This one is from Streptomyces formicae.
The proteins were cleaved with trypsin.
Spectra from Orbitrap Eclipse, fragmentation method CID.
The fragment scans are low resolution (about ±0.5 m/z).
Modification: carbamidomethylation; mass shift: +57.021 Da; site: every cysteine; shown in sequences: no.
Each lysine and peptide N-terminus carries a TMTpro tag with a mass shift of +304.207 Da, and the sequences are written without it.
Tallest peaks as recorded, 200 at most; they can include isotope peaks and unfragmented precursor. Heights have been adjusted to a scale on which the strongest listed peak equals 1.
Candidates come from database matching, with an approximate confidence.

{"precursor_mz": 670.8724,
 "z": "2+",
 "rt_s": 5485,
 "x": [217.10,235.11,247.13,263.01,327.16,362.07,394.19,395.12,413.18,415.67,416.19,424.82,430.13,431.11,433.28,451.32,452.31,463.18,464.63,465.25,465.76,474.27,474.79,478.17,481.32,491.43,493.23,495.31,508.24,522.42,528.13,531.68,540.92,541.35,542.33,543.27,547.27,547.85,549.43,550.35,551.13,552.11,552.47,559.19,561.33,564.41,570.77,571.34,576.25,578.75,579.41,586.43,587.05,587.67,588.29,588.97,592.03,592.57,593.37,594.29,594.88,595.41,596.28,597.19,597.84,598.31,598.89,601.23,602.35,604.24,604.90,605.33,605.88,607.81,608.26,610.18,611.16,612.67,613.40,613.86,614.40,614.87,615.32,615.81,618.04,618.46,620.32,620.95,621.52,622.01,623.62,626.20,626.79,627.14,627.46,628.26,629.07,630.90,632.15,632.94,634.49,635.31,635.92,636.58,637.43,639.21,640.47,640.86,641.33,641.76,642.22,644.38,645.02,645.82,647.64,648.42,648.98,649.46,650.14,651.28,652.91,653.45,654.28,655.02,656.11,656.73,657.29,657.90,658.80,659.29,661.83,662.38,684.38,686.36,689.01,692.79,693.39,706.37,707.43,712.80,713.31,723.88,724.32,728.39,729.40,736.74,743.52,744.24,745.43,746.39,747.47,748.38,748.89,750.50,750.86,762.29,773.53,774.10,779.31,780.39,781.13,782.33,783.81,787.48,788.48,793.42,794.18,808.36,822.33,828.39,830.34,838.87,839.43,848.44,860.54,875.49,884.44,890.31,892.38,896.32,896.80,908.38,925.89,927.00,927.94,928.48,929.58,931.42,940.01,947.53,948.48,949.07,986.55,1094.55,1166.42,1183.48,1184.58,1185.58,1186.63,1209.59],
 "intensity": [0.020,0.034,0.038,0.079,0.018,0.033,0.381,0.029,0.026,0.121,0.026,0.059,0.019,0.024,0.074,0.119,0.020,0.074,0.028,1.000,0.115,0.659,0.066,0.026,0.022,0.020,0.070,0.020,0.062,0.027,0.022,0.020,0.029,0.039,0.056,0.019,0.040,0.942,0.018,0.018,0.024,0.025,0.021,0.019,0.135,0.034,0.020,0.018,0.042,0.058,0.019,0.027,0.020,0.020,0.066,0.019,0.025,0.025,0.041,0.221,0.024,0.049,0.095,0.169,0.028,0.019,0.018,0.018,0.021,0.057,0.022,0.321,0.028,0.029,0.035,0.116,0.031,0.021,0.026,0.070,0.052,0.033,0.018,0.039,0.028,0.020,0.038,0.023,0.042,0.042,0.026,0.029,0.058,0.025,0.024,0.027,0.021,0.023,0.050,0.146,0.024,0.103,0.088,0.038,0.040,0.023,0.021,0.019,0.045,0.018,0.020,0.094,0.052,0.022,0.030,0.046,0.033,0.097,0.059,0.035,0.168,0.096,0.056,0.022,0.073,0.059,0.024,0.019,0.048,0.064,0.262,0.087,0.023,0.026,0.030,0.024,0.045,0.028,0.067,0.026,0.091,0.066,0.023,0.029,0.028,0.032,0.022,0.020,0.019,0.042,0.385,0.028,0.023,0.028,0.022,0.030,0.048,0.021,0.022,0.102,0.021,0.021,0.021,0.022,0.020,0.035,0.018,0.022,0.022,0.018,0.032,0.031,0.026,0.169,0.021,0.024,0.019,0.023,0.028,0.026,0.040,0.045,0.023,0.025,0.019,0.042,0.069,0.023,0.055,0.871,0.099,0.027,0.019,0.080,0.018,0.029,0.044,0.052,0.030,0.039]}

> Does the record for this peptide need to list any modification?
No modification to report.

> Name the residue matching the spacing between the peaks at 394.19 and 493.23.
Delta = 99.04; match: valine (V) (residue mass 99.07).

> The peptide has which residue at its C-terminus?
Leucine or isoleucine (L/I).

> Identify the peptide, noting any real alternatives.
QGASVTVFDL
Match probability: 99%

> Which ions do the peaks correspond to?
247.13 y2, 394.19 y3, 493.23 y4, 594.29 y5, 693.39 y6, 780.39 y7, 433.28 b1, 561.33 b3, 648.42 b4, 747.47 b5, 848.44 b6, 947.53 b7, 1094.55 b8, 1209.59 b9, 576.25 y5-18, 620.32 a4, 661.83 precursor-18^2, 395.12 y3 M+1, 748.38 b5 M+1, 948.48 b7 M+1